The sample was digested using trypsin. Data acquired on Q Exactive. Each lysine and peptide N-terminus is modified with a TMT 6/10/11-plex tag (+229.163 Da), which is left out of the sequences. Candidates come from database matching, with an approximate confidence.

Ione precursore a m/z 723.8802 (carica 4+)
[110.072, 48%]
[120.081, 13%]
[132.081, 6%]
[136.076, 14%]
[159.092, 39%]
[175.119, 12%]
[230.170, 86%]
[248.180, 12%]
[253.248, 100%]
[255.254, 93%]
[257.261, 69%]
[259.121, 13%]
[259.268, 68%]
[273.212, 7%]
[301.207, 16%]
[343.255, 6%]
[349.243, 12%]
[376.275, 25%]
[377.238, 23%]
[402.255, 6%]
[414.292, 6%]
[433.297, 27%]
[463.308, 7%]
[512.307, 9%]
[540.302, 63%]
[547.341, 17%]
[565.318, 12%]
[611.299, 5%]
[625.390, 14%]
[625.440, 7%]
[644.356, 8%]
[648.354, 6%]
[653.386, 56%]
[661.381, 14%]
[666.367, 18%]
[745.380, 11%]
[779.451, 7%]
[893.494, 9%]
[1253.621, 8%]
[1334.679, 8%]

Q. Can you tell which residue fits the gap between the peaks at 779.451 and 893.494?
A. The spacing comes out at 114.043. That corresponds to asparagine (N), residue mass 114.043.

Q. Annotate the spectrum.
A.
  376.275 y1
  433.297 y2
  547.341 y3
  661.381 y4
  301.207 b1
  402.255 b2
  565.318 b3
  666.367 b4
  779.451 b5
  893.494 b6
  1253.621 b10
  745.380 b12²⁺
  644.356 y4-NH3
  648.354 b4-H2O
  1334.679 b11-H2O
  273.212 a1
  110.072 imm(H)
  136.076 imm(Y)
  159.092 imm(W)
  230.170 intact tag

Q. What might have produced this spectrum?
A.
#1 ATYTLNSDGTVHVLNETWNNGK	confident

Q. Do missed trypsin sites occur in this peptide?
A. None were missed.

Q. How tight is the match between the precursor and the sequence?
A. We calculate m/z 723.8778, so the error is +3.4 ppm.